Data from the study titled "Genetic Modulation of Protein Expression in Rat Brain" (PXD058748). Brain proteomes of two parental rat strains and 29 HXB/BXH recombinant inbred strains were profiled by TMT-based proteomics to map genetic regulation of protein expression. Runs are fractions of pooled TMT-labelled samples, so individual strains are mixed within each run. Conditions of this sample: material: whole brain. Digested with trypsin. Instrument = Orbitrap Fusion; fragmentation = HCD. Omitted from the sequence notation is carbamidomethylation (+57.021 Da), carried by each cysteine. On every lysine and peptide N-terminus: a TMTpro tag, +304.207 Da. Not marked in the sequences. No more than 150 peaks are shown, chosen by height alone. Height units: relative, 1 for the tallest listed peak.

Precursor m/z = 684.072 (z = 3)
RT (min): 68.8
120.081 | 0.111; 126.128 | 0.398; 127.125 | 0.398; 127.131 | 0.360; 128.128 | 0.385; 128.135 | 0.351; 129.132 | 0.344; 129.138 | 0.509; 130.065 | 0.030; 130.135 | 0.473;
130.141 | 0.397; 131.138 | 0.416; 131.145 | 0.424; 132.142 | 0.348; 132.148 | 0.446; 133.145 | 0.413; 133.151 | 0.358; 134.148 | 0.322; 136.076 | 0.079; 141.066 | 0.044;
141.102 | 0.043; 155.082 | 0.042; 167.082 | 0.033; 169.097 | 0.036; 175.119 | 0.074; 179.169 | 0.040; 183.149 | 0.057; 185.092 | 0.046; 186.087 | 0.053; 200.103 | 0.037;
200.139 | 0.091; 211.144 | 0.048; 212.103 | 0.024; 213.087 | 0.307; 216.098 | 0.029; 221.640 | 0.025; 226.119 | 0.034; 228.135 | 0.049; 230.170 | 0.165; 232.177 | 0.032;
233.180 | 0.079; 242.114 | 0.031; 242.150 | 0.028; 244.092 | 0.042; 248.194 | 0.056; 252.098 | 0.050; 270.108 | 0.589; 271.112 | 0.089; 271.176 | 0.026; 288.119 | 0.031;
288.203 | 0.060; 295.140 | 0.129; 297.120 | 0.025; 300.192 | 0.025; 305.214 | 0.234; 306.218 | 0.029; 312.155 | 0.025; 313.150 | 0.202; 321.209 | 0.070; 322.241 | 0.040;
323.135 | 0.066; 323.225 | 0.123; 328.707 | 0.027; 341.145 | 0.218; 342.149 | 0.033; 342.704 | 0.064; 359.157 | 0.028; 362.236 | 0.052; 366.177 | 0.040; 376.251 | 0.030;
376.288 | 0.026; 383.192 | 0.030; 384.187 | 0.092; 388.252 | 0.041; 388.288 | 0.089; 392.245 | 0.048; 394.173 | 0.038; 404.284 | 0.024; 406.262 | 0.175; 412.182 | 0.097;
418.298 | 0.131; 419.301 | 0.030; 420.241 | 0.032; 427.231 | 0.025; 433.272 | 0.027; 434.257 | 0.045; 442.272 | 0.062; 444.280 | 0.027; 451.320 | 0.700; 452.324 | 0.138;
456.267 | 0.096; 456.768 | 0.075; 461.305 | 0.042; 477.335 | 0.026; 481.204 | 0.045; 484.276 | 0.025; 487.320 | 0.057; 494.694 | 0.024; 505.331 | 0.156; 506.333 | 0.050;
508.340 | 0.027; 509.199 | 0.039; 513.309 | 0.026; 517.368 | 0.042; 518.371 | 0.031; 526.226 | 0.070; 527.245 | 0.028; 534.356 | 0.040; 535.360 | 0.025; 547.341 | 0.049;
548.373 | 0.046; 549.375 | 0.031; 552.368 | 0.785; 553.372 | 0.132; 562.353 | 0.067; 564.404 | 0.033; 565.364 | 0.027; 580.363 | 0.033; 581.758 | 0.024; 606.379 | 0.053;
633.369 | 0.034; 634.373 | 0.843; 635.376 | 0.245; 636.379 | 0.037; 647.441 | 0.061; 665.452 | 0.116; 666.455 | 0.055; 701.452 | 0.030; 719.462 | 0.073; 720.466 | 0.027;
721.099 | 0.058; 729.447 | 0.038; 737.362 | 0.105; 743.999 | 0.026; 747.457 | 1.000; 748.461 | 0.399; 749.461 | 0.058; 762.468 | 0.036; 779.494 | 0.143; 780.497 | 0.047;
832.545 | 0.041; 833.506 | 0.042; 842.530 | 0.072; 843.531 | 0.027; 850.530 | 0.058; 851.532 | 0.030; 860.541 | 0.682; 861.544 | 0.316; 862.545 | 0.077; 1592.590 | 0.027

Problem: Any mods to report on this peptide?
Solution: Negative.

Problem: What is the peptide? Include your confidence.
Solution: TVELLPDGAANLTK
Estimated confidence: 99%
Alternatives: -

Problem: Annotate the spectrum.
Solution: 451.320: y1, 552.368: y2, 665.452: y3, 779.494: y4, 850.530: y5, 406.262: b1, 505.331: b2, 634.373: b3, 747.457: b4, 860.541: b5, 534.356: y2-H2O, 647.441: y3-H2O, 762.468: y4-NH3, 833.506: y5-NH3, 487.320: b2-H2O, 729.447: b4-H2O, 842.530: b5-H2O, 477.335: a2, 606.379: a3, 719.462: a4, 832.545: a5, 183.149: internal LP-CO, 185.092: internal PD-CO, 186.087: internal AN, 200.103: internal GAA, 200.139: internal NL-CO, 211.144: internal LP, 213.087: internal PD, 228.135: internal NL, 244.092: internal DGA, 270.108: internal PDG, 341.145: internal PDGA, 383.192: internal LPDG, 412.182: internal PDGAA, 526.226: internal PDGAAN, 305.214: tag ion, 126.128: reporter ion, 127.125: reporter ion, 127.131: reporter ion, 128.128: reporter ion, 128.135: reporter ion, 129.132: reporter ion, 129.138: reporter ion, 130.135: reporter ion, 130.141: reporter ion, 131.138: reporter ion, 131.145: reporter ion, 132.142: reporter ion, 132.148: reporter ion, 133.145: reporter ion, 133.151: reporter ion, 134.148: reporter ion, 271.112: internal PDG+i, 306.218: tag ion+i, 342.149: internal PDGA+i, 452.324: y1+i, 506.333: b2+i, 535.360: y2-H2O+i, 553.372: y2+i, 635.376: b3+i, 636.379: b3+2i, 666.455: y3+i, 720.466: a4+i, 748.461: b4+i, 749.461: b4+2i, 780.497: y4+i, 843.531: b5-H2O+i, 851.532: y5+i, 861.544: b5+i, 862.545: b5+2i

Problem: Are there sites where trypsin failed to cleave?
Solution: No missed cleavages.

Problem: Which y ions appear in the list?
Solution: y1, y2, y3, y4 and y5.

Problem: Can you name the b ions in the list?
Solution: b1, b2, b3, b4 and b5.